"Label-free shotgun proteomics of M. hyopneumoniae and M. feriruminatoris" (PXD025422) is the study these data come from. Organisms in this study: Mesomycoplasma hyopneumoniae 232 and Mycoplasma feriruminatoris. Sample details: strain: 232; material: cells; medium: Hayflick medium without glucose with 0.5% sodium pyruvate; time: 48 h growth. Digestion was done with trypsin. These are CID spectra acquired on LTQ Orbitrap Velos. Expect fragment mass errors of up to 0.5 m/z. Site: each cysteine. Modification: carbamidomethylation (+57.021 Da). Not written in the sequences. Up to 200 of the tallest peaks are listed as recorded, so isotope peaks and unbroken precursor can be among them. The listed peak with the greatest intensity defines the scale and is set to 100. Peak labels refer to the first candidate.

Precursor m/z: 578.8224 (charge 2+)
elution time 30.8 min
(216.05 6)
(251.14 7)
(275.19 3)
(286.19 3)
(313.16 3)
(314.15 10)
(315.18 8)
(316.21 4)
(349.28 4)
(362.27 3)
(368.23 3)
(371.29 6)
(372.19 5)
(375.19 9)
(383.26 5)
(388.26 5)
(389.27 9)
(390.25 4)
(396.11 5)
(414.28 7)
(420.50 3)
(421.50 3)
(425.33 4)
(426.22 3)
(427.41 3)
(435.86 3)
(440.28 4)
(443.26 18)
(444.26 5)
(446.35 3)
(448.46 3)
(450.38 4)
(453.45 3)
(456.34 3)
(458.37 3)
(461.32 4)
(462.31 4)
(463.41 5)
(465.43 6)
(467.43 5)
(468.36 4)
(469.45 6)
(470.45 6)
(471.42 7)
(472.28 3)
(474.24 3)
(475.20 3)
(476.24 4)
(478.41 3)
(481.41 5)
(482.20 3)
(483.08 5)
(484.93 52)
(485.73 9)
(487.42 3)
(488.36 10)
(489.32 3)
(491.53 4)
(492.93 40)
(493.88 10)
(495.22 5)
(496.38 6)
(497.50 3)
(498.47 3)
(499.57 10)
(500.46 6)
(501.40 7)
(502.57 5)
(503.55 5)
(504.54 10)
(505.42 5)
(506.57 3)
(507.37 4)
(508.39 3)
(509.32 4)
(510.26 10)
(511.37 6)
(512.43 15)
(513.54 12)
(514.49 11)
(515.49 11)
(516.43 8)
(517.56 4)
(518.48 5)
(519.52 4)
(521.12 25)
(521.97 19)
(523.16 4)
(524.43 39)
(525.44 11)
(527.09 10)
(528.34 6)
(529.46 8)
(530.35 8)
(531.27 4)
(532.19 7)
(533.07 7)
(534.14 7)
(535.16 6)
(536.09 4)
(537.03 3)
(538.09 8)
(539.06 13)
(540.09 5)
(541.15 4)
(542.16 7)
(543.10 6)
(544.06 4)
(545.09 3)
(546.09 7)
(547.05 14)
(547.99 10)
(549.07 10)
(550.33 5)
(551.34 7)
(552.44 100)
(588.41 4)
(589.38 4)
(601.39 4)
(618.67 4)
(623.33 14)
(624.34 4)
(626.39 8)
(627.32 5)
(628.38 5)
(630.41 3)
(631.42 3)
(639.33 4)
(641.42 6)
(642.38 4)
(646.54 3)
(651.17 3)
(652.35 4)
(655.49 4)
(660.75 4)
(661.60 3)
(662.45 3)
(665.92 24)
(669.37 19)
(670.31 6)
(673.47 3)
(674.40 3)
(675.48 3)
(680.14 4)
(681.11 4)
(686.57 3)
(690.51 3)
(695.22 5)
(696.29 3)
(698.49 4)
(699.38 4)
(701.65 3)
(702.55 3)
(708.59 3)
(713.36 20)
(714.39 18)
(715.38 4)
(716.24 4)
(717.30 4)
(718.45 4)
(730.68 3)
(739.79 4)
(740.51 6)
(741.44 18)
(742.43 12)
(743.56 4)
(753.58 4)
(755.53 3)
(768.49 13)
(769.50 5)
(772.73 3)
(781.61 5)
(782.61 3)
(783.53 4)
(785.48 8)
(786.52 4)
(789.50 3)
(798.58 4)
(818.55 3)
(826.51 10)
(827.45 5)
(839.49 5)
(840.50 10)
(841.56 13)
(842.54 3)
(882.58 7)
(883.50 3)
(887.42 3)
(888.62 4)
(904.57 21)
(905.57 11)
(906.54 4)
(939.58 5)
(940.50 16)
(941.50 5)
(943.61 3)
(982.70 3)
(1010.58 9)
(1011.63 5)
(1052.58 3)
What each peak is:
* 275.19 = y3
* 389.27 = y4
* 443.26 = b4
* 444.26 = b4 isotope
* 488.36 = y5
* 489.32 = y5 isotope
* 669.37 = b6
* 670.31 = b6 isotope
* 768.49 = b7
* 769.50 = b7 isotope
* 882.58 = b8
* 883.50 = b8 isotope
* 939.58 = b9
* 1010.58 = b10
* 1011.63 = b10 isotope
Likeliest peptide: GRNDLIVNGAK (fairly high)
Modified residues: none; Elemental formula: C48H85N17O16; Calculated mass: 1155.6360 Da; Error: -5.0 ppm; Share of listed intensity explained: 8%; Cleavages seen: 6 of 10; Protein match: lipoate--protein ligase (FEF30_01705, A0ABD4SXF0); Organism: Mesomycoplasma hyopneumoniae; Measured neutral mass: 1155.630 Da; Order not shown by the fragments: G1-D4